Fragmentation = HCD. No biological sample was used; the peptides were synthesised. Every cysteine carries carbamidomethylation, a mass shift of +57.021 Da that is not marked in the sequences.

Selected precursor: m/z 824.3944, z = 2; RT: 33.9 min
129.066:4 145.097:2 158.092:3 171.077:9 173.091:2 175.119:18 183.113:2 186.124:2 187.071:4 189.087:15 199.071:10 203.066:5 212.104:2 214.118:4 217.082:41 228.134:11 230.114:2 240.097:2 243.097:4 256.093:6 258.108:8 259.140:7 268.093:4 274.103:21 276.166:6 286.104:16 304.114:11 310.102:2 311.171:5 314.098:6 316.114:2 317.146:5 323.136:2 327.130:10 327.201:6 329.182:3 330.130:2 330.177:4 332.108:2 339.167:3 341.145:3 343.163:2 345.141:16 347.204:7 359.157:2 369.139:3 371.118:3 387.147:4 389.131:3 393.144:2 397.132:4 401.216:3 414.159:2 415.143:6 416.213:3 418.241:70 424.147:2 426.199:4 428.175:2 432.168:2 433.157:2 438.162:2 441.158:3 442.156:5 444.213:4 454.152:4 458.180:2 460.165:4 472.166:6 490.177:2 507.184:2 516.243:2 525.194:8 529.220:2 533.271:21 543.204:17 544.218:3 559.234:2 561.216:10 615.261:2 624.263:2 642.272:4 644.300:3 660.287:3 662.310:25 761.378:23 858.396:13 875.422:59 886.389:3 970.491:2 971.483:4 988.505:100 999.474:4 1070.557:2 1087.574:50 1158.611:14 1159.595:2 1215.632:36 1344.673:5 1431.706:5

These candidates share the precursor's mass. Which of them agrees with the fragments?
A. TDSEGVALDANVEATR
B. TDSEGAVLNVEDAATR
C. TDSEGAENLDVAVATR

Answer: B

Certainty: 99%
Ions assigned: 175.119: y1; 276.166: y2; 347.204: y3; 418.241: y4; 533.271: y5; 662.310: y6; 761.378: y7; 875.422: y8; 988.505: y9; 1087.574: y10; 1158.611: y11; 1215.632: y12; 1344.673: y13; 1431.706: y14; 217.082: b2; 304.114: b3; 433.157: b4; 490.177: b5; 561.216: b6; 660.287: b7; 158.092: y1-NH3; 259.140: y2-NH3; 330.177: y3-NH3; 401.216: y4-NH3; 516.243: y5-NH3; 644.300: y6-H2O; 858.396: y8-NH3; 970.491: y9-H2O; 971.483: y9-NH3; 1070.557: y10-NH3; 199.071: b2-H2O; 286.104: b3-H2O; 415.143: b4-H2O; 472.166: b5-H2O; 543.204: b6-H2O; 642.272: b7-H2O; 189.087: a2; 129.066: int. GA; 145.097: int. AT-CO; 173.091: int. AT; 186.124: int. NV-CO; 187.071: int. EG; 203.066: int. DS; 214.118: int. NV; 228.134: int. LN; 240.097: int. EGA-H2O; 256.093: int. SEG-H2O; 258.108: int. EGA; 274.103: int. SEG; 314.098: int. DSE-H2O; 316.114: int. EDA; 327.201: int. VLN; 332.108: int. DSE; 343.163: int. NVE; 345.141: int. SEGA; 359.157: int. DAAT; 389.131: int. DSEG